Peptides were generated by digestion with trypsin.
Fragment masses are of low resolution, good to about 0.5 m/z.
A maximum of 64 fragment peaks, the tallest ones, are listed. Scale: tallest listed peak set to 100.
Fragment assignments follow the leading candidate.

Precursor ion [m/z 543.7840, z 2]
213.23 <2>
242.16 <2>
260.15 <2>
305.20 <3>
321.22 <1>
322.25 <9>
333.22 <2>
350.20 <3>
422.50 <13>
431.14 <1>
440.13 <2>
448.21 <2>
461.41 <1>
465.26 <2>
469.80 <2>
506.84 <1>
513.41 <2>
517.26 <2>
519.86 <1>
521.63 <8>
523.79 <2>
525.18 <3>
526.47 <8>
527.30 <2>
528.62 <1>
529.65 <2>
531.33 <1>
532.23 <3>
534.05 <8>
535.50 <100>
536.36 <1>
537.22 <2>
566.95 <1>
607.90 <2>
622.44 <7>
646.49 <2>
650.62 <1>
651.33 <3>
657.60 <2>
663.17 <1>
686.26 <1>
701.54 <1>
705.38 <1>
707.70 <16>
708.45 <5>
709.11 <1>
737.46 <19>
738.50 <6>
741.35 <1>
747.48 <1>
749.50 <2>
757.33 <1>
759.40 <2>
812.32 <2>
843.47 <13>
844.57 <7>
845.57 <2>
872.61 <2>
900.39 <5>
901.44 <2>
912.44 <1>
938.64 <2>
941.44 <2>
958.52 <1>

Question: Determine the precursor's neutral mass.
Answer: M = (m/z − 1.00728) × 2 = 1085.553 Da.

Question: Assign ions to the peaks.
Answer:
m/z 622.44: y5
m/z 737.46: y6 +D
m/z 900.39: y7 +Y
m/z 350.20: b2 +WY
m/z 448.21: b3-NH3
m/z 322.25: a2
m/z 738.50: y6 iso1
m/z 901.44: y7 iso1

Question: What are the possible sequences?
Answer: WYDSFLKK
Match probability: 0.98

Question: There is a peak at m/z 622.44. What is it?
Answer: The ion at m/z 622.44 is y5, corresponding to the last 5 residues (SFLKK), charge 1+.

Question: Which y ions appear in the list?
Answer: y5, y6 and y7.

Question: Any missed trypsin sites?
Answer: Cleavage did not occur after K7; the total is 1.